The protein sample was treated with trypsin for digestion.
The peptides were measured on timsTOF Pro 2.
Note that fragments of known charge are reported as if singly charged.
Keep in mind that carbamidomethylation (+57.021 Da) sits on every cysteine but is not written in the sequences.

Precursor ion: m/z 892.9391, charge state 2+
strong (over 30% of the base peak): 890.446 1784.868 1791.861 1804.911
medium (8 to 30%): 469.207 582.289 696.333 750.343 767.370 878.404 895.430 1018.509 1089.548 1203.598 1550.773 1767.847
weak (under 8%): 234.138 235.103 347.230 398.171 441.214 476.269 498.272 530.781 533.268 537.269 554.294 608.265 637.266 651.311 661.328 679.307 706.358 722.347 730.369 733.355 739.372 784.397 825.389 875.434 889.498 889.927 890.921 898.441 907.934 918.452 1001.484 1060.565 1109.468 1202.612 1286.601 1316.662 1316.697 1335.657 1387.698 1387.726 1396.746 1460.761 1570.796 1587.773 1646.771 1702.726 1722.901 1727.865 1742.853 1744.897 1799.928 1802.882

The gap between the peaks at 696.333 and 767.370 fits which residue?
Spacing 71.037 -> alanine (A), residue mass 71.037.

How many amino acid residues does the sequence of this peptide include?
Its length is 16 residues.

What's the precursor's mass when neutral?
1783.864 Da, calculated as (m/z − 1.00728) × 2.

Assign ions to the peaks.
- 347.230: y3 +LSK
- 476.269: y4 +E
- 706.358: y6 +TE
- 890.446: y8 +PS
- 1018.509: y9 +Q
- 1089.548: y10 +A
- 1203.598: y11 +N
- 1316.662: y12 +L
- 1387.698: y13 +A
- 1550.773: y14 +Y
- 398.171: b3 +AYY
- 469.207: b4 +A
- 582.289: b5 +L
- 696.333: b6 +N
- 767.370: b7 +A
- 895.430: b8 +Q
- 1001.484: y9-NH3
- 679.307: b6-NH3
- 750.343: b7-NH3
- 878.404: b8-NH3
- 441.214: a4
- 554.294: a5
- 739.372: a7
- 1784.868: precursor

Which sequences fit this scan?
* AYYALNAQPSTEELSK (0.99)